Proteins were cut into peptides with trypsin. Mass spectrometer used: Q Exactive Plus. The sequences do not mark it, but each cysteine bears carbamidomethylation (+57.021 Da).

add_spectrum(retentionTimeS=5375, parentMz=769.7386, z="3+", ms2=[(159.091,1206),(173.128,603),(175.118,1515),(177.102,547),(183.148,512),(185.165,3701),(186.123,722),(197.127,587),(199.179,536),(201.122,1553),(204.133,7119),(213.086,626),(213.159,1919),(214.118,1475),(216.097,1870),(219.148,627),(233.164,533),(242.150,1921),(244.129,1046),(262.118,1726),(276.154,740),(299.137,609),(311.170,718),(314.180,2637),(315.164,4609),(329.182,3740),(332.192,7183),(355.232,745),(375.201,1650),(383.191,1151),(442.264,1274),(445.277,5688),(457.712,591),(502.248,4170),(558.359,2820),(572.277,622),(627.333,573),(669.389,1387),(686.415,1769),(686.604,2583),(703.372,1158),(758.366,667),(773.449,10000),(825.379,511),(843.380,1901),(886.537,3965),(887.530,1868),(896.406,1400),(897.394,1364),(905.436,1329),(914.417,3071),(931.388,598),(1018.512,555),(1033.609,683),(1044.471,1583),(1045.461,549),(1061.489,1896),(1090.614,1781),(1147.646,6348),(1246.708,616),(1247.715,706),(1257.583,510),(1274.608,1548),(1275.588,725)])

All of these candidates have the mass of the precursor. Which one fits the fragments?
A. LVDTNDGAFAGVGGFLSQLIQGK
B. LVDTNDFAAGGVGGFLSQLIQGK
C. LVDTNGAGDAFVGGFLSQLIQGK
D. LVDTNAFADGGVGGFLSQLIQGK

Answer: C
Compare the matched b and y ions: 14 for A, 14 for B, 16 for C and 14 for D.

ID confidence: 0.99
What each peak is:
173.128 int. LS-CO
185.165 a2
186.123 y2-H2O
201.122 int. LS
204.133 y2
213.159 b2
214.118 int. VGG
216.097 int. TN
242.150 int. QL
262.118 int. GGF
311.170 int. LSQ-H2O
314.180 y3-H2O
315.164 y3-NH3
329.182 int. LSQ
332.192 y3
355.232 int. QLI
375.201 int. AFVG
442.264 int. LSQL
445.277 y4
558.359 y5
669.389 y6-NH3
686.415 y6
773.449 y7
825.379 b9-H2O
843.380 b9
886.537 y8
896.406 b10-H2O
897.394 b10-NH3
914.417 b10
1033.609 y9
1044.471 b11-NH3
1061.489 b11
1090.614 y10
1147.646 y11
1246.708 y12
1247.715 y12 isotope
1257.583 b14-NH3
1274.608 b14